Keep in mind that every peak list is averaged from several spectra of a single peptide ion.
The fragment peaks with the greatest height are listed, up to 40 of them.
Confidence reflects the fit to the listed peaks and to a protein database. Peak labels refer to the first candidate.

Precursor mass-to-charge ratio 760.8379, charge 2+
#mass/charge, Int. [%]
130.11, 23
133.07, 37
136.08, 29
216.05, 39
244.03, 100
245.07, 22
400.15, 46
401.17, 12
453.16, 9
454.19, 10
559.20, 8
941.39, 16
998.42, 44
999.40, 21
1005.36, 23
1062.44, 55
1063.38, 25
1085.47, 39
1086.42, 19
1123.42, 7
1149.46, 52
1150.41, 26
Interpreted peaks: 1005.36 (y8) | 1062.44 (y9) | 1149.46 (y10) | 244.03 (b3) | 130.11 (y1-NH3) | 216.05 (a3) | 136.08 (immonium Y) | 1063.38 (y9 isotope) | 1150.41 (y10 isotope)
What it could be:
1) GADQSGGYYSQLM[Oxidation]K	0.90
Chemical formula: C64H97N17O24S | Matched intensity: 56% | Bonds covered: 4 of 13 | Protein: Riboflavin biosynthesis protein PYRD, chloroplastic (PYRD, B6TRH4) | Protein's organism: Zea mays | Residues whose order the peaks leave open: G1-D3, G7-K14

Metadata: The sample was sourced from Zea mays. Method used for fragmentation: HCD. Expect fragment mass errors of up to 0.5 m/z.